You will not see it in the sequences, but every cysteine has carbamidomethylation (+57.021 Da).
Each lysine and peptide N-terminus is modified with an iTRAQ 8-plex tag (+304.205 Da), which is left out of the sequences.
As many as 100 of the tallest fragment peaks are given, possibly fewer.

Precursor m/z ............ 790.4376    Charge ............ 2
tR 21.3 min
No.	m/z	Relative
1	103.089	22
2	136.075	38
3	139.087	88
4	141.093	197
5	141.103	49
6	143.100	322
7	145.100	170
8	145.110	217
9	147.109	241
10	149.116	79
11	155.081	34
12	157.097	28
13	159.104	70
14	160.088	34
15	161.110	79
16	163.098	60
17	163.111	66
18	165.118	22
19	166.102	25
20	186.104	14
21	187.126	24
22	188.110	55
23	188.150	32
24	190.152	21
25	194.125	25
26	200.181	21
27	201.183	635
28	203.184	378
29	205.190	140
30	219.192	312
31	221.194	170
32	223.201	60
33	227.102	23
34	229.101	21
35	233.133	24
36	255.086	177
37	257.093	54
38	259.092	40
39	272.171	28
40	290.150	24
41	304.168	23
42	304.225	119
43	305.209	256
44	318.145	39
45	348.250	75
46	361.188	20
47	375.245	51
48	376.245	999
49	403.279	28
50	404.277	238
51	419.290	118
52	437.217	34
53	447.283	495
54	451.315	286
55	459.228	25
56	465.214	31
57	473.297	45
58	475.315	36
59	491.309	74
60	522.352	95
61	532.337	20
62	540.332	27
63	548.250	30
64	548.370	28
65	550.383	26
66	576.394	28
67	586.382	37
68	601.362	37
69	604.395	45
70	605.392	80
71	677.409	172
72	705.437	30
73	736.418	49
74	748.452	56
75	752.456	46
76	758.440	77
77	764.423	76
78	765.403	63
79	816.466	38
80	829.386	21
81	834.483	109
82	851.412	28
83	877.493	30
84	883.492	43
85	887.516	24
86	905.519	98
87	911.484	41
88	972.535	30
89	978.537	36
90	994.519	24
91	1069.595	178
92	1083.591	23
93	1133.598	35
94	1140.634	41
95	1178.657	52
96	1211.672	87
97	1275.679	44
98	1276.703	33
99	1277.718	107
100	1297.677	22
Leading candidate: AAPGYFM[+15.9949]AK
Match confidence: 99%
Modifications: oxidation on M7
Theoretical neutral mass: 1578.8690 Da
Error: -5.3 ppm
Observed mass: 1578.861 Da
Peak annotations: 376.245: b1; 447.283: b2; 451.315: y1; 305.209: whole tag; 1069.595: y7-CH4SO; 419.290: a2; 522.352: y2; 605.392: y3-CH4SO; 758.440: precursor-CH4SO^2+; 764.423: b5; 348.250: a1; 752.456: y4-CH4SO; 883.492: a6; 1140.634: y8-CH4SO; 911.484: b6; 318.145: int. PGY; 136.075: imm(Y); 816.466: y4; 601.362: b4; 1133.598: y7; 972.535: y6-CH4SO; 994.519: b7-CH4SO

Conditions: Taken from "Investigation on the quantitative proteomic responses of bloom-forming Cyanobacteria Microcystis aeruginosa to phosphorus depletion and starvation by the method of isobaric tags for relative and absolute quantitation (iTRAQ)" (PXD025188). In terms of species, the sample is from Microcystis aeruginosa. Cells ground in liquid nitrogen, TCA/acetone precipitation, SDT lysis, FASP trypsin digestion, 8-plex iTRAQ labelling, pooled, SCX fractionation into 15 fractions, C18 nanoLC-MS/MS (60 min) on Q Exactive, positive mode, top-10 HCD. Sample details: strain: FACHB-905; material: cells; medium: BG-11 with varied phosphorus; time: 7 days; mixed conditions: phosphorus 5.4 mg/L (2 replicates), 0.054 mg/L (3 replicates), 0 mg/L (3 replicates); fraction: SCX fraction 6. Peptides were generated by digestion with trypsin. Acquisition details: instrument Q Exactive HF, fragmentation HCD.